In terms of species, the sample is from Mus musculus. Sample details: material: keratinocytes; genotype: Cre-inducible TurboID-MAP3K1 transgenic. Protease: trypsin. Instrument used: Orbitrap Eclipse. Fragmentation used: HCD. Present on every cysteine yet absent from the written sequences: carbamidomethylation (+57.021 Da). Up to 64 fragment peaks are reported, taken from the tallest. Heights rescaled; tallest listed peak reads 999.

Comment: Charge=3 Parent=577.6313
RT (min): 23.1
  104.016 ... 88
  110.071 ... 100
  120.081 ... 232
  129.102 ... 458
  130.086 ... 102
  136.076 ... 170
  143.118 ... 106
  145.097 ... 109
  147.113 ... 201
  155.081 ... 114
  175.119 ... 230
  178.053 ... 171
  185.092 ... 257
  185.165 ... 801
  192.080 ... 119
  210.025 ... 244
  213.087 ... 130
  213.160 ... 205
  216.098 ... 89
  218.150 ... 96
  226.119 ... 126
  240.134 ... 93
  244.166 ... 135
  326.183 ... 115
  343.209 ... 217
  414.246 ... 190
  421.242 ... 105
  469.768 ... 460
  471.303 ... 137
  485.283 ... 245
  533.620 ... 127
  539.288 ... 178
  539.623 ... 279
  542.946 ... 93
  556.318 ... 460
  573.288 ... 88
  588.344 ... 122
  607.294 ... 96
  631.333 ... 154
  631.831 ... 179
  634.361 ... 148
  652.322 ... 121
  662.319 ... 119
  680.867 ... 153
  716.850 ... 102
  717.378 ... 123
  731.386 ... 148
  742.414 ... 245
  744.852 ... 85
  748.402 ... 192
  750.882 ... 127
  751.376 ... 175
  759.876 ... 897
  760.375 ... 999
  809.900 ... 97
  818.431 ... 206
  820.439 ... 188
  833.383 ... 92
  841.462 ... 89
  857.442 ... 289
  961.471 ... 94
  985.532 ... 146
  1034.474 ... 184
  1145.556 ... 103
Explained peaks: y1 = 175.119, a2 = 185.165, b2 = 213.160, internal-SGA = 216.098, internal-AAP = 240.134, y3-NH3 = 326.183, y3 = 343.209, y4 = 414.246, y5 = 485.283, y6-NH3 = 539.288, y6 = 556.318, y11^2 = 573.288, y13^2 = 652.322, y8 = 742.414, y16^2 = 759.876, y16^2+i = 760.375, y9 = 857.442, y10 = 985.532, y11 = 1145.556
Interpretation: LVSGASACKDSVAAAPAR
Probability: 99%
Mods: only the fixed ones | Molecular formula: C71H123N23O25S | Mass error: -3.5 ppm | Source protein: Protein Hook homolog 1 (Hook1, Q8BIL5) | Species: Mus musculus | Stretches of unproven order: L1-V2, S3-A5, S6-A7, S11-V12, P16-A17